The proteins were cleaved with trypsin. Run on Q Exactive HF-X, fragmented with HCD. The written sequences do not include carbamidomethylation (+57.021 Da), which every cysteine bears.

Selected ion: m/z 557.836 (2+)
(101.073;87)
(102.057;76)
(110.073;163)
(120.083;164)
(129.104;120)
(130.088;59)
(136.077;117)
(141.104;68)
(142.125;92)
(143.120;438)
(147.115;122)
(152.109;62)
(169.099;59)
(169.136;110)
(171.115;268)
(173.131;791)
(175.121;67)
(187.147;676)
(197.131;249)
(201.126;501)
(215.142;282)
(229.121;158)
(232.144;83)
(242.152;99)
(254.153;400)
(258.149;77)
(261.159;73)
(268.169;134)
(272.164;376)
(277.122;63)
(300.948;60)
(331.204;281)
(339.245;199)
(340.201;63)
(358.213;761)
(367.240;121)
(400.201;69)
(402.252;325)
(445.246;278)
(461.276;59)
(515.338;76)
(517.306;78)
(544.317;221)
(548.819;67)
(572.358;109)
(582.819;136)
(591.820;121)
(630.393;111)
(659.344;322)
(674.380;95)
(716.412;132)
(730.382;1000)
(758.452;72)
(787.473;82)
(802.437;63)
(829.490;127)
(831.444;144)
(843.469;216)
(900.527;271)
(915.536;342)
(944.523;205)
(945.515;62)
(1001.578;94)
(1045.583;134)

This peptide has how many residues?
10 residues.

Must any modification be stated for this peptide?
No modification to report.

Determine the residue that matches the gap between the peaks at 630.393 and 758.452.
Taking the difference yields 128.059, in agreement with glutamine (Q), residue mass 128.059.

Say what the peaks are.
y_1 147.115, y_4 517.306, y_5 630.393, y_6 758.452, y_7 829.490, y_8 900.527, y_9 1001.578, b_2 215.142, y_1-H2O 129.104, y_1-NH3 130.088, b_2-H2O 197.131, b_3-H2O 268.169, a_2 187.147, imm(Q) 101.073, imm(E) 102.057

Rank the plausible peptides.
LTAAQIEQLK, secure
Probably co-isolated: GLTIADVSPGGK (2+, m/z 557.82): b_2 171.115, y_3 261.159, b_3 272.164, y_4 358.213, y_5 445.246, y_6 544.317, y_7 659.344, y_8 730.382, y_9 843.469, y_10 944.523